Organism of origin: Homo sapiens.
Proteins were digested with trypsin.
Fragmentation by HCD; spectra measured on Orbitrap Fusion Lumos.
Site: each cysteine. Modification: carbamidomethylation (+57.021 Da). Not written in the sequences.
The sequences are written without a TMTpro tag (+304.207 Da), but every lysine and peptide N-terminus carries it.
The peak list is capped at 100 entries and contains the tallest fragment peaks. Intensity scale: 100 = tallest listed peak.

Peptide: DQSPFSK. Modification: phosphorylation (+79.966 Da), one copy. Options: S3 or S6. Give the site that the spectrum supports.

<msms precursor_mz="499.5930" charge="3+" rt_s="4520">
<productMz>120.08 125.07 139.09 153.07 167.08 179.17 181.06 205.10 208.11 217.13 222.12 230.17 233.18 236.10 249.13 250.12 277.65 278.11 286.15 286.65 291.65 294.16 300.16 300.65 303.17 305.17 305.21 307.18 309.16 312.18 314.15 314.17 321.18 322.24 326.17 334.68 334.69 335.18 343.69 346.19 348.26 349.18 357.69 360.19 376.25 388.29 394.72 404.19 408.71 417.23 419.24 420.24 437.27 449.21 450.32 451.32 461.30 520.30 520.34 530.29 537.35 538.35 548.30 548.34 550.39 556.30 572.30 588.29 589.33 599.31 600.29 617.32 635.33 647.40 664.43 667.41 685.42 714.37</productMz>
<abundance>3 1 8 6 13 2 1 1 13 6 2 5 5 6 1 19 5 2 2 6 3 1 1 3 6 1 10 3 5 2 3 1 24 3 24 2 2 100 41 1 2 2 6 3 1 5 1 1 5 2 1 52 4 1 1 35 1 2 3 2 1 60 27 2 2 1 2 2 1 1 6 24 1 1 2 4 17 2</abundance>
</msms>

y(2)+ at 538.35 and y(3)+ at 685.42 can be explained by S3 but not by S6. The site is S3, that is, DQS(ph)PFSK.

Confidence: confident
Ions assigned: 120.08 imm F | 305.21 whole tag | 420.24 b(1)+ | 451.32 y(1)+ | 520.30 a(2)+ | 520.34 y(2)-H2O+ | 530.29 b(2)-H2O+ | 538.35 y(2)+ | 548.30 b(2)+ | 617.32 b(3)-H3PO4+ | 667.41 y(3)-H2O+ | 685.42 y(3)+ | 714.37 b(4)-H3PO4+